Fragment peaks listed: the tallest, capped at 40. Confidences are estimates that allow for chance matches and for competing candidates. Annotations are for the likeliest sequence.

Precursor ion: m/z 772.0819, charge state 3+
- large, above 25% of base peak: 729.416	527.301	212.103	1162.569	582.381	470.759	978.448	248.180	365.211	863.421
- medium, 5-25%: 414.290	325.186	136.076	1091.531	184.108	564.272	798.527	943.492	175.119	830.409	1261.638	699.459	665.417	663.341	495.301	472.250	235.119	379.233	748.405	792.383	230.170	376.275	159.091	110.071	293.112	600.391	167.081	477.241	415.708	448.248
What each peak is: 729.416 b5, 212.103 internal-PN, 1162.569 y11, 582.381 b4, 978.448 y9, 863.421 y8, 414.290 b2, 325.186 internal-PNL, 1091.531 y10, 184.108 internal-PN-CO, 564.272 y5, 175.119 y1, 1261.638 y12, 665.417 b5-CH4SO, 663.341 y6, 792.383 y7, 230.170 whole tag, 477.241 y4
Rank 1: (tmt)-LAPAM(ox)PNLVALDAEVSNSTR 99%
PTMs: a TMT 6/10/11-plex tag on the N-terminus and oxidation on M5
Molecular formula: C96[13C]4H169N26[15N]O33S
Monoisotopic mass: 2313.2201 Da
Precursor mass error: +1.6 ppm
Share of listed intensity explained: 57%
Backbone bonds with an ion: 13 of 19
Neutral mass: 2313.224 Da

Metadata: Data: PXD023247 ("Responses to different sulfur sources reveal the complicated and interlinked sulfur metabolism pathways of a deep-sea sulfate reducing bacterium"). Sample: Oceanidesulfovibrio marinus. Conditions of this sample: run type: fraction series; strain: CS1; material: cells. The proteins had been digested by trypsin. Acquisition: HCD on Q Exactive Plus.